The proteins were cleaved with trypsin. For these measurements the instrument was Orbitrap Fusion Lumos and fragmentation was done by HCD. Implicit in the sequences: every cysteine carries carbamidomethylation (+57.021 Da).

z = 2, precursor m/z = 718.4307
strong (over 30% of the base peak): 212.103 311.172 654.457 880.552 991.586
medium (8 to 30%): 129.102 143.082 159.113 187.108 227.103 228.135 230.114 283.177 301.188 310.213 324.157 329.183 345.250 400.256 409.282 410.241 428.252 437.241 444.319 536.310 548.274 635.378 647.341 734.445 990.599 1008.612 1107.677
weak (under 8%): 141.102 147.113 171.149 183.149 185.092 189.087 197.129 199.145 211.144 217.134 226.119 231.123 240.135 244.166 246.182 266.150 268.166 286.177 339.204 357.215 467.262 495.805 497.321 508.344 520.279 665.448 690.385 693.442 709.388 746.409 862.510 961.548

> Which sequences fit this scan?
AASVVQPQ(deam)PLVVVK, 0.98

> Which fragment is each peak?
129.102 → y1-18
143.082 → b2
147.113 → y1
159.113 → internal SV-28
171.149 → internal VV-28
183.149 → internal PL-28
187.108 → internal SV
199.145 → internal VV
211.144 → internal PL
212.103 → b3-18
226.119 → internal QP
227.103 → internal PQ(deam)
228.135 → internal VQ
230.114 → b3
246.182 → y2
268.166 → internal SVV-18
286.177 → internal SVV
301.188 → a4
310.213 → internal PLV
311.172 → b4-18
324.157 → internal PQ(deam)P
329.183 → b4
345.250 → y3
357.215 → internal ASVV
400.256 → a5
409.282 → internal PLVV
410.241 → b5-18
428.252 → b5
437.241 → internal PQ(deam)PL
444.319 → y4
536.310 → internal PQ(deam)PLV
635.378 → internal PQ(deam)PLVV
654.457 → y6
880.552 → y8
991.586 → y9-17
1008.612 → y9
1107.677 → y10

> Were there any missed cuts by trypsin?
Zero.